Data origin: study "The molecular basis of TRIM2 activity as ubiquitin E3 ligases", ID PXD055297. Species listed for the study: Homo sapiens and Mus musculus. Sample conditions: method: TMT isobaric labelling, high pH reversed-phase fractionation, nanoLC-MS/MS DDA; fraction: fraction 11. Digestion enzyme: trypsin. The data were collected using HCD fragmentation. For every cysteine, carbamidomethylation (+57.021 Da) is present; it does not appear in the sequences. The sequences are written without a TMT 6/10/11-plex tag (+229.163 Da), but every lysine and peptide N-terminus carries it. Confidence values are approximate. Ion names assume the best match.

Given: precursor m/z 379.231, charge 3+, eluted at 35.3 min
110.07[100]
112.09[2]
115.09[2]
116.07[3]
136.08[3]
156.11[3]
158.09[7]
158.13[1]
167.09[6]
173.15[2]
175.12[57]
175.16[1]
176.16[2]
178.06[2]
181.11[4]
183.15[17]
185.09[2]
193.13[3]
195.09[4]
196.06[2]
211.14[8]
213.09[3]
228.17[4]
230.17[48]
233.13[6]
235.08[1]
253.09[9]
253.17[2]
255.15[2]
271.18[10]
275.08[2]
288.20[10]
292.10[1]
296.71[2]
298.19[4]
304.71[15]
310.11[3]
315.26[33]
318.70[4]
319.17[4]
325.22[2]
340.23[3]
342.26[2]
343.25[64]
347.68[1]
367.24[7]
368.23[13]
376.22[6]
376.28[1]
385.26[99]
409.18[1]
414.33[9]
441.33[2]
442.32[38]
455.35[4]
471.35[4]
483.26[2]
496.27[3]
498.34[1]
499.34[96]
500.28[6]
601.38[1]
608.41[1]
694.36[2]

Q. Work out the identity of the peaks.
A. y_1 +R at 175.12 | y_2 +L at 288.20 | y_3 +P at 385.26 | y_3²⁺ at 193.13 | y_4 +D at 500.28 | y_5²⁺ +H at 319.17 | y_6 +G at 694.36 | y_6²⁺ at 347.68 | b_1 +L at 343.25 | b_2 +V at 442.32 | b_3 +G at 499.34 | b_4²⁺ +H at 318.70 | b_5²⁺ +D at 376.22 | y_1-NH3 at 158.09 | y_2-NH3 at 271.18 | y_3-NH3 at 368.23 | y_4-NH3 at 483.26 | a_1 at 315.26 | a_2 at 414.33 | a_3 at 471.35 | int GH-CO at 167.09 | int PL-CO at 183.15 | int DP-CO at 185.09 | int GH at 195.09 | int PL at 211.14 | int DP at 213.09 | int HD at 253.09 | int GHD at 310.11 | int VGHD at 409.18 | imm(H) at 110.07 | imm(R-NH3) at 112.09 | cleaved tag at 230.17

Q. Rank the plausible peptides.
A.
1. LVGHDPLR (confidence 0.99)

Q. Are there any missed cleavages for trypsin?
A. No missed sites.

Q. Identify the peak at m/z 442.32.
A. m/z 442.32 is labelled b_2, which refers to the first 2 residues (LV), charge 1+.